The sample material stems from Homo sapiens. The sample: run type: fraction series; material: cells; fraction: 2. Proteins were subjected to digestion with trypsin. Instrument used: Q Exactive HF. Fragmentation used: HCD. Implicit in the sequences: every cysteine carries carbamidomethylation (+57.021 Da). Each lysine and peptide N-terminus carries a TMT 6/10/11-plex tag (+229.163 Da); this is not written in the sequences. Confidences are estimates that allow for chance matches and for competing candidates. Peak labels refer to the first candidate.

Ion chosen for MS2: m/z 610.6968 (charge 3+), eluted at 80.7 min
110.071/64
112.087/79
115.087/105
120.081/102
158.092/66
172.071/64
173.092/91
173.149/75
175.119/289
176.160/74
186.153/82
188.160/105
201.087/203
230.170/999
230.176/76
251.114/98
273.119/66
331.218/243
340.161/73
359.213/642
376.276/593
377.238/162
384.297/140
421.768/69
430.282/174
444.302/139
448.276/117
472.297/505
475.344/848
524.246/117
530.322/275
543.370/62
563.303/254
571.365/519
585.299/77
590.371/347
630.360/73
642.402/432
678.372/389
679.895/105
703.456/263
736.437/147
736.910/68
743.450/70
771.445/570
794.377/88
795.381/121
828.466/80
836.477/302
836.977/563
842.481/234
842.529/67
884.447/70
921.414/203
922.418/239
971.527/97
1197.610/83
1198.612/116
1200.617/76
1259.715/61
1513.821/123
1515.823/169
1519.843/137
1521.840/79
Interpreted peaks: 376.276 [y1 +K], 475.344 [y2 +V], 590.371 [y3 +D], 703.456 [y4 +L], 430.282 [y5^2 +R], 530.322 [y7^2 +AE], 1259.715 [y9 +AE], 630.360 [y9^2], 679.895 [y10^2 +V], 736.437 [y11^2 +I], 359.213 [b1 +E], 472.297 [b2 +I], 571.365 [b3 +V], 642.402 [b4 +A], 771.445 [b5 +E], 842.481 [b6 +A], 971.527 [b7 +E], 678.372 [b10^2 +RLD], 842.529 [y5-NH3], 421.768 [y5-NH3^2], 331.218 [a1], 444.302 [a2], 543.370 [a3], 743.450 [a5], 173.092 [internal-AE-CO], 201.087 [internal-AE], 112.087 [imm. R-NH3], 230.170 [whole tag]
Proposed peptide: EIVAEAERLDVK - firm
Modifications: only the fixed ones | Intensity explained: 64% | Backbone bonds with an ion: 11 of 11 | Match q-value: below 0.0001 | Protein: Eukaryotic translation initiation factor 5 (EIF5, P55010) | Protein positions: 262-273 | Precursor neutral mass: 1829.069 Da | Stretches of unproven order: none
Looks chimeric with: FADQDDIGNVSFDR, charge 3, m/z 609.96; its peaks: 175.119 [y1], 448.276 [b2], 524.246 [y4], 563.303 [b3], 794.377 [y7], 921.414 [b6]